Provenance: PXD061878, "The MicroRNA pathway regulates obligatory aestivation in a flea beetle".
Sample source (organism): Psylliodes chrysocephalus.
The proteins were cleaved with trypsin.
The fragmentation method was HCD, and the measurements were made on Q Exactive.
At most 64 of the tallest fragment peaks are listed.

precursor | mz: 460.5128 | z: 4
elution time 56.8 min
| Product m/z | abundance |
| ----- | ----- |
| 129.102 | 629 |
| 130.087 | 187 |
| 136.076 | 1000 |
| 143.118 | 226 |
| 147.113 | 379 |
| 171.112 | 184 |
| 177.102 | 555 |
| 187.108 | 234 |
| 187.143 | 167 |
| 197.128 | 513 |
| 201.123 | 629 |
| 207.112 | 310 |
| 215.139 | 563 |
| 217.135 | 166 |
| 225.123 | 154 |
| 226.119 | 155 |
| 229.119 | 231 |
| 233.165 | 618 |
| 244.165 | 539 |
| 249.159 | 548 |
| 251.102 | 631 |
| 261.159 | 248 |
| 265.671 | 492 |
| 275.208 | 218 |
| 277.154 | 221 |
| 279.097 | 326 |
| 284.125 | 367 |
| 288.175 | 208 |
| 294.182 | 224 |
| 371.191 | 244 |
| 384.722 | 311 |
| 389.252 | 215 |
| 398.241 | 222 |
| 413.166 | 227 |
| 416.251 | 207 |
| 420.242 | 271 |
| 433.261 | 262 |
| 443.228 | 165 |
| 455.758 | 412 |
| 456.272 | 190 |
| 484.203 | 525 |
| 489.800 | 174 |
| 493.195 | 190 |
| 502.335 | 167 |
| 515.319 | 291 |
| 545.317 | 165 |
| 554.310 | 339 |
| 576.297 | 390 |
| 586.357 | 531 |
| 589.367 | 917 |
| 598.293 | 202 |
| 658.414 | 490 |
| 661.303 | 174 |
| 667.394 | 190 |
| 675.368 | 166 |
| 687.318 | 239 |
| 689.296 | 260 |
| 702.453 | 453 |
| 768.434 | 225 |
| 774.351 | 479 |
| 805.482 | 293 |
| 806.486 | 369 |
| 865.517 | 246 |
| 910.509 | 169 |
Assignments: 147.113 (y1 +K); 275.208 (y2 +K); 389.252 (y3 +N); 502.335 (y4 +L); 589.367 (y5 +S); 197.128 (y5 3+); 702.453 (y6 +I); 865.517 (y7 +Y); 433.261 (y7 2+); 489.800 (y8 2+ +L); 129.102 (y1-H2O); 130.087 (y1-NH3); 545.317 (y9-H2O 2+); 136.076 (immonium Y)
Likeliest peptide: LKDVFEELYISLNKK - very strong, 99%
Modifications: none
Theoretical neutral mass: 1838.0190 Da
Mass error: +1.7 ppm
Matched intensity: 26%
Bonds covered: 8 of 14
Source protein: CHK kinase-like domain-containing protein (PSYICH_LOCUS396, A0A9P0G7F9)
Measured neutral mass: 1838.022 Da
Stretches of unproven order: L1-E7